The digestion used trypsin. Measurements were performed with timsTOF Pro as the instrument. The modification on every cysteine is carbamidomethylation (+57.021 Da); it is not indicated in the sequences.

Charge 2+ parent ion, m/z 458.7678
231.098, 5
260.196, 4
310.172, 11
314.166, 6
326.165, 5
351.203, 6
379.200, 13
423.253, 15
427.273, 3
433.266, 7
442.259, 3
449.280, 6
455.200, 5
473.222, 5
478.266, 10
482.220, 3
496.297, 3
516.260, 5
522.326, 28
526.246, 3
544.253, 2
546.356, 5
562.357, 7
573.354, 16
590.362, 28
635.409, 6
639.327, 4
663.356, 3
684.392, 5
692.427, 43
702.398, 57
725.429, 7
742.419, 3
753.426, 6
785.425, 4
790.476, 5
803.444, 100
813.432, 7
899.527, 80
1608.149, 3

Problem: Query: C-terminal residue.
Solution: K, that is, lysine.

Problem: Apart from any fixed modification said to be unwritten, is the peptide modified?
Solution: Modifications to report: none.

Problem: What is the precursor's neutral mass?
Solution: Subtract 1.00728 from the m/z and multiply the result by 2: 915.521 Da.

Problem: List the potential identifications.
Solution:
1) ITELEALK	very likely, 95%

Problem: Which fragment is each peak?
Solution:
260.196: y2
573.354: y5
702.398: y6
803.444: y7
442.259: y4-H2O
684.392: y6-H2O
785.425: y7-H2O
326.165: b3-H2O
639.327: b6-H2O
473.222: internal-TELE

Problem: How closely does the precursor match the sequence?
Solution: The calculated m/z comes out at 458.7711, for an error of -7.2 ppm.

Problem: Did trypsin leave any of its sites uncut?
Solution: Missed cleavages: none.